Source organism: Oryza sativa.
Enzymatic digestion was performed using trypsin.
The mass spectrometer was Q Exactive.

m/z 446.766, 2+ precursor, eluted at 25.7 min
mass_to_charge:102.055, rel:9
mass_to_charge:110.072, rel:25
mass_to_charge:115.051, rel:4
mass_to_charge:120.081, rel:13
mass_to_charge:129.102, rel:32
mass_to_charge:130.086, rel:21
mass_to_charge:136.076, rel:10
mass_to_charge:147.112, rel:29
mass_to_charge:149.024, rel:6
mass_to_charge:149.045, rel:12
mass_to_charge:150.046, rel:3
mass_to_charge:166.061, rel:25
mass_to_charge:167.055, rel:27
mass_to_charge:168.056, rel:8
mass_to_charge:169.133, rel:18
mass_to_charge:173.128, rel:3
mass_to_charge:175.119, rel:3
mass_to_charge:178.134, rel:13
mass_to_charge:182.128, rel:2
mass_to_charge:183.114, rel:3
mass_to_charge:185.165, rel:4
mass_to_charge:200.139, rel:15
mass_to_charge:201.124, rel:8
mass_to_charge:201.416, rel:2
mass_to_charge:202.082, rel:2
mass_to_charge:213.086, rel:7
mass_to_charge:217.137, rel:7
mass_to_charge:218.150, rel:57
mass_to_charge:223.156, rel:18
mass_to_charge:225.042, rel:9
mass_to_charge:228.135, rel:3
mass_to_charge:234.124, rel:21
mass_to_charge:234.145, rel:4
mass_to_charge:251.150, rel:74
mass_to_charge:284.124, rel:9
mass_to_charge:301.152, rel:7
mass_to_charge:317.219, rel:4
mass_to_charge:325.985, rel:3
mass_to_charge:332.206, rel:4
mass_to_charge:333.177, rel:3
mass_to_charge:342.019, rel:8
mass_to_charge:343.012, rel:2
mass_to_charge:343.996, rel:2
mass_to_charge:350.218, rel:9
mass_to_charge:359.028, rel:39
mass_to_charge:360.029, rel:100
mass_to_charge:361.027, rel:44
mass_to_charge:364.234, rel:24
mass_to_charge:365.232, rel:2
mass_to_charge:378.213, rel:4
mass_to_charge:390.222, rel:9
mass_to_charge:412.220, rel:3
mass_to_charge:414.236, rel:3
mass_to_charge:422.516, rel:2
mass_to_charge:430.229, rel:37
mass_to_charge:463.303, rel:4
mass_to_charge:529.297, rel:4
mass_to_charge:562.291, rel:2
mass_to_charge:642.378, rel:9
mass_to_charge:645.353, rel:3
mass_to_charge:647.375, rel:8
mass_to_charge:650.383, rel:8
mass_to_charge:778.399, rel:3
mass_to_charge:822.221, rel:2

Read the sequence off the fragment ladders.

Precursor neutral mass is 891.517 Da (m/z 446.766, charge state 2+).

y ladder (C-terminus first), start = water + proton (19.018):
y1 147.112: +128.094 = K
y2 218.150: +71.038 = A
y3 333.177: +115.027 = D
y4 430.229: +97.052 = P
y5 529.297: +99.068 = V
y6 642.378: +113.081 = L/I
From the last y ion to the intact peptide (MH+): 250.15 = tentatively H + L/I, order unknown

b ladder (N-terminus first), start = proton (1.007):
b2 251.150: +250.143 = tentatively H + L/I, order unknown
b3 364.234: +113.084 = L/I
b4 463.303: +99.069 = V

Putting the steps together: <250.143>LVPDAK. This is not a full sequence. Mass does not tell L from I, so L stands for either.

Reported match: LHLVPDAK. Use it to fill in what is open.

- LH: calculated 250.143, observed 250.143
The whole peptide comes to 891.518 Da, against 891.517 measured.

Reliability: very strong, 99%
Ion assignments: 147.112 is y1, 218.150 is y2, 333.177 is y3, 430.229 is y4, 529.297 is y5, 642.378 is y6, 390.222 is y7(2+), 251.150 is b2, 364.234 is b3, 463.303 is b4, 129.102 is y1-H2O, 130.086 is y1-NH3, 200.139 is y2-H2O, 201.124 is y2-NH3, 412.220 is y4-H2O, 223.156 is a2, 284.124 is PDA internal, 350.218 is HLV internal, 110.072 is imm. H